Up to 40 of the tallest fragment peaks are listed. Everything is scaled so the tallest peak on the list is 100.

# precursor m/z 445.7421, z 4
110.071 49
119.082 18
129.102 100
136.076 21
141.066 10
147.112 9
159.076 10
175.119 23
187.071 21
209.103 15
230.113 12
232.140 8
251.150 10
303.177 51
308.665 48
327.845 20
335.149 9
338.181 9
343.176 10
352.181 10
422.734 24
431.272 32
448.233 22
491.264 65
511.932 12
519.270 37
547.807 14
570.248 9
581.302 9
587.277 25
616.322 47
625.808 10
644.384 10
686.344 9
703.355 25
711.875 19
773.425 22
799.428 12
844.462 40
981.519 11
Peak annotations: 175.12 is y1, 232.14 is y2, 303.18 is y3, 431.27 is y4, 644.38 is y6, 773.43 is y7, 844.46 is y8, 422.73 is y8 2+, 981.52 is y9, 491.26 is y9 2+, 327.85 is y9 3+, 547.81 is y10 2+, 711.88 is y13 2+, 587.28 is b5, 686.34 is b6, 799.43 is b7, 625.81 is b11 2+, 703.36 is y13-NH3 2+, 570.25 is b5-NH3, 209.10 is internal-HA, 230.11 is internal-TQ, 251.15 is internal-LH, 110.07 is imm. H
ID: KTQNDVLHAENVKAGR
Estimated confidence: 99%
Mods: none; Chemical formula: C74H126N26O25; Theoretical neutral mass: 1778.9387 Da; Precursor mass error: +0.3 ppm; Explained intensity: 56%; Bond coverage: 12 of 15; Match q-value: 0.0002; Protein's organism: Homo sapiens; Order not shown by the fragments: K1-Q3, N4-D5

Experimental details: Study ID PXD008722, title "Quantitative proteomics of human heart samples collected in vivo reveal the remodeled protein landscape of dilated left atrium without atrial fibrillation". Material from Homo sapiens was analysed. Experimental condition: material: right atrium biopsy; clinical group: mitral valve regurgitation; fraction: 11. The protease used was trypsin. The instrument was Q Exactive, and the fragmentation method was HCD.